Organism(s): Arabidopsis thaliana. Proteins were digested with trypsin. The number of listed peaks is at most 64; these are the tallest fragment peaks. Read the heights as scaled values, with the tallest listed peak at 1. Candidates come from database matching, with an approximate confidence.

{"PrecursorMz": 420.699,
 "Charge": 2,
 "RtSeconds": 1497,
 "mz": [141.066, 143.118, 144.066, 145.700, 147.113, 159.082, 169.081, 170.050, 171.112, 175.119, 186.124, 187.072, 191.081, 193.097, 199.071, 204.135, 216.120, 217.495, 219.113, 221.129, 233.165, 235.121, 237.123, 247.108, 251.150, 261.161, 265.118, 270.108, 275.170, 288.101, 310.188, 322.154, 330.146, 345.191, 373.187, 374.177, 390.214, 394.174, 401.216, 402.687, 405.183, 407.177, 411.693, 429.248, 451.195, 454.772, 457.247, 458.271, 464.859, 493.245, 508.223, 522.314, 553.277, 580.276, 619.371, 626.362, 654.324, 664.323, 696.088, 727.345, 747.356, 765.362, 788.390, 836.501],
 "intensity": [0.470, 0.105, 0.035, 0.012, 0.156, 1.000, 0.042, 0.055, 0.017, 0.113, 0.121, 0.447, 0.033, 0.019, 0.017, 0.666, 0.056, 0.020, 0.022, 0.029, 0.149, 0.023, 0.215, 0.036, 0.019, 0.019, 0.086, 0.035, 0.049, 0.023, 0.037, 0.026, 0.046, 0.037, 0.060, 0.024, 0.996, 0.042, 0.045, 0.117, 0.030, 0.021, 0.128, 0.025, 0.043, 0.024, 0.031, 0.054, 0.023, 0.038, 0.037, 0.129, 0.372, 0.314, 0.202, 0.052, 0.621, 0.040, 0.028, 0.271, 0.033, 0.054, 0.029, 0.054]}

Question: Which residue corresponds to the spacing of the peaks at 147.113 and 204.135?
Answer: Difference 57.022, in line with glycine (G) (residue mass 57.021).

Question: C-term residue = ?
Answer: That is lysine (K).

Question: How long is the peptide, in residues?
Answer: The peptide has 7 residues.

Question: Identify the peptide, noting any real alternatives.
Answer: GETYWGK - 98%

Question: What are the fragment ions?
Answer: y1 at 147.113, y2-18 at 186.124, b2 at 187.072, y2 at 204.135, int(TY-28) at 237.123, int(TY-18) at 247.108, int(TY) at 265.118, b3-18 at 270.108, y3-17 at 373.187, y3 at 390.214, precursor-18^2 at 411.693, int(TYW) at 451.195, int(TYWG) at 508.223, y4 at 553.277, y5 at 654.324, y6-18 at 765.362
Further peaks fit a co-eluting peptide: IFSSMAGK (2+, m/z 420.72): b2 at 261.161, y3 at 275.170, y5 at 493.245, y6 at 580.276, y7 at 727.345